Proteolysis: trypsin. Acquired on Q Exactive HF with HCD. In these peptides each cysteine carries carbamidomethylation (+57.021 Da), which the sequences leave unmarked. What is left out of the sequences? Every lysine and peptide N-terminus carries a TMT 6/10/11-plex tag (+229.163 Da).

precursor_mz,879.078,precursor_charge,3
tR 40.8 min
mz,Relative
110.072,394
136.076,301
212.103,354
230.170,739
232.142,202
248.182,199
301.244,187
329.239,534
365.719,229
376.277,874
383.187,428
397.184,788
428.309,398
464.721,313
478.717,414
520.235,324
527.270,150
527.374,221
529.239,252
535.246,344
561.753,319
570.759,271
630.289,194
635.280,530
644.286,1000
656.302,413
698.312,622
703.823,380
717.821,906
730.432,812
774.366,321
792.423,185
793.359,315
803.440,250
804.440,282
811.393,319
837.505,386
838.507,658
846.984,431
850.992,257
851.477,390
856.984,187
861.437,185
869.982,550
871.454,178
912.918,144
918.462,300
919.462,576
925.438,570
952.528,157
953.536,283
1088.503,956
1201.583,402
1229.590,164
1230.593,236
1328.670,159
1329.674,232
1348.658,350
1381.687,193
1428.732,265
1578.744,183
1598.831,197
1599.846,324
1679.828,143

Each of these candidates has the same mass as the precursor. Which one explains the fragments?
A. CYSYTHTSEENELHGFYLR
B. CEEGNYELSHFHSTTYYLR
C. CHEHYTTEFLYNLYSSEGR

(C)
Count the b and y ions that match: 1 for A, 0 for B and 18 for C.

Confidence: 0.99
Peak labels:
  110.07 imm. H
  136.08 imm. Y
  230.17 tag ion
  232.14 y(2)
  397.18 b(4)^2
  478.72 b(5)^2
  520.24 b(6)-H2O^2
  529.24 b(6)^2
  535.25 y(5)
  570.76 b(7)-H2O^2
  635.28 b(8)-H2O^2
  644.29 b(8)^2
  656.30 b(3)
  698.31 y(6)
  717.82 b(9)^2
  774.37 b(10)^2
  793.36 b(4)
  811.39 y(7)
  912.92 b(12)^2
  925.44 y(8)
  1088.50 y(9)
  1201.58 y(10)
  1348.66 y(11)
  1578.74 y(13)